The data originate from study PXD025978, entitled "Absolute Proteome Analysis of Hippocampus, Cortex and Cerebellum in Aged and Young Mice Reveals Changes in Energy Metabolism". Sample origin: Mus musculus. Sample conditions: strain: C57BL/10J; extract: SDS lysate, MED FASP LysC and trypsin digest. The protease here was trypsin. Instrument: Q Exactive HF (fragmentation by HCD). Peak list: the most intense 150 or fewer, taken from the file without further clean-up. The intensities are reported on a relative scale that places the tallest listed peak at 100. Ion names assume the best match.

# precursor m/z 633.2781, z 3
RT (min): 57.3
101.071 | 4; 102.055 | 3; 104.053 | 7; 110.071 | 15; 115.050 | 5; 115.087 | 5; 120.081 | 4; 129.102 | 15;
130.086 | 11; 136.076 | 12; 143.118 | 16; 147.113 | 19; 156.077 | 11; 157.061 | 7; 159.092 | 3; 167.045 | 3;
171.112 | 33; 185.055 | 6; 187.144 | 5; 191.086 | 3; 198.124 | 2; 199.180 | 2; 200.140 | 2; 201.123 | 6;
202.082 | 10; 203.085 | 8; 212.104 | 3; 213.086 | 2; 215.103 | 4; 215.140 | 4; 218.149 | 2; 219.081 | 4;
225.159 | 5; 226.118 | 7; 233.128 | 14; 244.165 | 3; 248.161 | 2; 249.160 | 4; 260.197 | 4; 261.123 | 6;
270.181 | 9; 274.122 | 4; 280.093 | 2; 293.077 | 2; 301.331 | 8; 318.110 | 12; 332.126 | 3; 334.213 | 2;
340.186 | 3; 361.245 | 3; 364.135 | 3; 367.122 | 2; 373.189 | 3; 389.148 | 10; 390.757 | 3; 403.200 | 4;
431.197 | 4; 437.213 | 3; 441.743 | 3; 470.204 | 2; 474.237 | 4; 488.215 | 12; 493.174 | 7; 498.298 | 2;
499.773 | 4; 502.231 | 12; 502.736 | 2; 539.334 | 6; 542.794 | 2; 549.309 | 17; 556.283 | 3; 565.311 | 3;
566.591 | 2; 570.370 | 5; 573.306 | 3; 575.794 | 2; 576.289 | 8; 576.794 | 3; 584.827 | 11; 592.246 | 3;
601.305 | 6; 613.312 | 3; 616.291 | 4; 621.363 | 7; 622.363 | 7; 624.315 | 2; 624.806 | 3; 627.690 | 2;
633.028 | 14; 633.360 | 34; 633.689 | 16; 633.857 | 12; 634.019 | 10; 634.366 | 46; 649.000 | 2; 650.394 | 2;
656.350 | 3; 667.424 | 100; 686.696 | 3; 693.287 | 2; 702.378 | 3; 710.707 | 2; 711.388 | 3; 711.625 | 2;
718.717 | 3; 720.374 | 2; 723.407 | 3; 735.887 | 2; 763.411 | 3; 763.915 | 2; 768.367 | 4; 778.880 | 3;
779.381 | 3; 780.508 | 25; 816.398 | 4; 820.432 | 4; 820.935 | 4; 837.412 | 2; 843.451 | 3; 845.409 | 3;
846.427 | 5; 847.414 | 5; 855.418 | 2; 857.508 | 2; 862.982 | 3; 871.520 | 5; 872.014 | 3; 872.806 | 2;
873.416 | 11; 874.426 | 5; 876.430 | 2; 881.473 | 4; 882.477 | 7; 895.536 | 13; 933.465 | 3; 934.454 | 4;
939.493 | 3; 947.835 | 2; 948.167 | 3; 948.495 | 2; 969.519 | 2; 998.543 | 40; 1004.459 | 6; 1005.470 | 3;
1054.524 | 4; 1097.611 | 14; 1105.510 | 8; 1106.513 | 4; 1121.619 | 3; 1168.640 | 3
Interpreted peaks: 147.113 -> y1 | 248.161 -> y2 | 361.245 -> y3 | 498.298 -> y4 | 601.305 -> y5 | 816.398 -> y7 | 873.416 -> y8 | 437.213 -> y8 2+ | 1004.459 -> y9 | 1105.510 -> y10 | 202.082 -> b2 | 129.102 -> y1-H2O | 130.086 -> y1-NH3 | 855.418 -> y8-H2O | 185.055 -> b2-NH3 | 101.071 -> imm. Q | 102.055 -> imm. E | 104.053 -> imm. M | 110.071 -> imm. H | 136.076 -> imm. Y | 874.426 -> y8 M+1 | 1005.470 -> y9 M+1 | 1106.513 -> y10 M+1
Peptide call: SNPYCEVTMGSQCHITK, probability 0.99
Mods: none | Mass error: -2.3 ppm | Bond coverage: 10 of 16 | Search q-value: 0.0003 | Protein's organism: Mus musculus | Measured neutral mass: 1896.812 Da | Residues the ladder does not order: S1-N2, P3-V7, S11-Q12